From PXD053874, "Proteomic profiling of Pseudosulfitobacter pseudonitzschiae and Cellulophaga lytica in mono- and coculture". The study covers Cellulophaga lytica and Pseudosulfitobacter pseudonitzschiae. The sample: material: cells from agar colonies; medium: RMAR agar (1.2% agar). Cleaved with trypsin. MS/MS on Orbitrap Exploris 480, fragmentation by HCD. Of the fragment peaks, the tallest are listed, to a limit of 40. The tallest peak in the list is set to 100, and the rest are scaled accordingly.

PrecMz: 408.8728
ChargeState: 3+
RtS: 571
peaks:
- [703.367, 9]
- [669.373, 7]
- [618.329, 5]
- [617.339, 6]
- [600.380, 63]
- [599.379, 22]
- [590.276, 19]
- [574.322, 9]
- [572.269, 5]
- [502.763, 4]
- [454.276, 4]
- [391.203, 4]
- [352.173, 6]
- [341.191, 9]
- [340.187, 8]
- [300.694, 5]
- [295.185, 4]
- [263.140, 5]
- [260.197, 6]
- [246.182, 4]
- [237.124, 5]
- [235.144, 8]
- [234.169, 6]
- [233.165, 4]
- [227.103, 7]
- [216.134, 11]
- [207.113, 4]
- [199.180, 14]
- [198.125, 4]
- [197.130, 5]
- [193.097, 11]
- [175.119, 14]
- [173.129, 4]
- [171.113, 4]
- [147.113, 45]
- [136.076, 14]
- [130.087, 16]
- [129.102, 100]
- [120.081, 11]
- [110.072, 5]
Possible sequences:
- GYTSFGKEHAK: 90%
Modified residues: none
Calculated mass: 1223.5935 Da
Precursor mass error: +2.5 ppm
Measured neutral mass: 1223.597 Da
Residues the ladder does not order: G1-Y2, T3-F5, G6-A10
Explained peaks:
  147.113 y1
  669.373 y6
  502.763 y9²⁺
  129.102 y1-H2O
  130.087 y1-NH3
  193.097 a2
  110.072 Imm-H
  120.081 Imm-F
  136.076 Imm-Y